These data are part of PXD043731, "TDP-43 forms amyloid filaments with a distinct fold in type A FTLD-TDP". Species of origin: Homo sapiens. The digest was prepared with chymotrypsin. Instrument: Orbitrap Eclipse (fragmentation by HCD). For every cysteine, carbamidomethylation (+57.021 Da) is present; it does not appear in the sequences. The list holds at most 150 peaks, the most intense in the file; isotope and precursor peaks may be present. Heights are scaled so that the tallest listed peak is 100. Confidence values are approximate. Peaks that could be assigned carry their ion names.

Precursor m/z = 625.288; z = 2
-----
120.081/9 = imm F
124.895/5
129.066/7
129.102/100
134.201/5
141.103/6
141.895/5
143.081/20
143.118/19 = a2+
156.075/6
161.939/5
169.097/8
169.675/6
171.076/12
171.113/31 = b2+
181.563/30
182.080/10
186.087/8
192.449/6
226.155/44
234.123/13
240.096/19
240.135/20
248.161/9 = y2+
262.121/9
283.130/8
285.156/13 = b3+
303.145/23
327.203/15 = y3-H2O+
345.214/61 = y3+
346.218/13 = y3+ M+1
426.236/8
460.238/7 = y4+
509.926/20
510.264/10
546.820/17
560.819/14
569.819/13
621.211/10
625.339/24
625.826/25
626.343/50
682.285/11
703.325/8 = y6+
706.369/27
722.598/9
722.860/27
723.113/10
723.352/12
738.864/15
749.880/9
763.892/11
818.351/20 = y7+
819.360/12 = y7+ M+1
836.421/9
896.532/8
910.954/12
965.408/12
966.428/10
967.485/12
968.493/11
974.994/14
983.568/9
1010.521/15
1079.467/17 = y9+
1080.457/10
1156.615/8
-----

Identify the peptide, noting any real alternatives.
VANFDENDPKT, 99%

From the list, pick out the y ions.
y2, y3, y4, y6, y7 and y9.

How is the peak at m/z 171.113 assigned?
The peak at m/z 171.113 comes from b2+, that is, the first 2 residues (VA), charge 1+.

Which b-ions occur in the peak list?
b2 and b3.

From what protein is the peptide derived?
Rab GDP dissociation inhibitor alpha (GDI1, P31150), residues 147 to 157.